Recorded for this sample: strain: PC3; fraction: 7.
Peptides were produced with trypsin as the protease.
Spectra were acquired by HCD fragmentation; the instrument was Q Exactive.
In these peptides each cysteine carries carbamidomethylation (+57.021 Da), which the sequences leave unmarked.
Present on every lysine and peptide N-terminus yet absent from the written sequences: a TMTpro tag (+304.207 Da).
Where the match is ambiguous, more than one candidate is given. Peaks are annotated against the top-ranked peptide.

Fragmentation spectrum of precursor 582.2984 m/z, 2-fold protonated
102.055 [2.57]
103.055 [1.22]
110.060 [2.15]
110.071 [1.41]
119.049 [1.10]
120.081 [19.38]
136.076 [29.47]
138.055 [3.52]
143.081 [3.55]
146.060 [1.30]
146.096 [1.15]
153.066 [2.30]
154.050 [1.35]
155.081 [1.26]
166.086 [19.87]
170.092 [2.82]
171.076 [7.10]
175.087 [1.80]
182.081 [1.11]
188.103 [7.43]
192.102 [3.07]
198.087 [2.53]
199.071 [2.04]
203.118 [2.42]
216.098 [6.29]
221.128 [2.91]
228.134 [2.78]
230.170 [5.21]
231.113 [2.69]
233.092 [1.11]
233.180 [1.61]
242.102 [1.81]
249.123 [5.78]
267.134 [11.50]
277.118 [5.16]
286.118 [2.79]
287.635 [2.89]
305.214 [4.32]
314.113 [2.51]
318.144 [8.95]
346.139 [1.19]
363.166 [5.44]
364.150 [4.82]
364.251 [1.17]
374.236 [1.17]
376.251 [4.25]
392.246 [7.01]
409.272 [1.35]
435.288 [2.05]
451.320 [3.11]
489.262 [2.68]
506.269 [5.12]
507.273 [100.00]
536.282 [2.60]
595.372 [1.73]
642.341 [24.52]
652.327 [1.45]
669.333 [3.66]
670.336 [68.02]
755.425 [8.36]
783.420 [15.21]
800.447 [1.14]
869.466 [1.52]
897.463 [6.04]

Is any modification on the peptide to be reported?
No modifications to list.

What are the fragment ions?
y1 +F = 166.086; y2 +T = 267.134; b1 +S = 392.246; b2 +D = 507.273; b3 +Y = 670.336; b4 +L = 783.420; b5 +N = 897.463; y2-H2O = 249.123; y3-H2O = 363.166; y3-NH3 = 364.150; b2-H2O = 489.262; b3-H2O = 652.327; a1 = 364.251; a3 = 642.341; a4 = 755.425; a5 = 869.466; internal NT-CO = 188.103; internal NT-H2O = 198.087; internal NT = 216.098; internal LN = 228.134; immonium F = 120.081; immonium Y = 136.076; whole tag = 305.214

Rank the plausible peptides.
SDYLNTF 99%

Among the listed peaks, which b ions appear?
b1, b2, b3, b4 and b5.

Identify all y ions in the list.
y1 and y2.

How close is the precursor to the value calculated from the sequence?
We calculate m/z 582.2988, so the error is -0.7 ppm.

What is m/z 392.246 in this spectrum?
Assignment for m/z 392.246: b1, i.e. the first residue (S), charge 1+.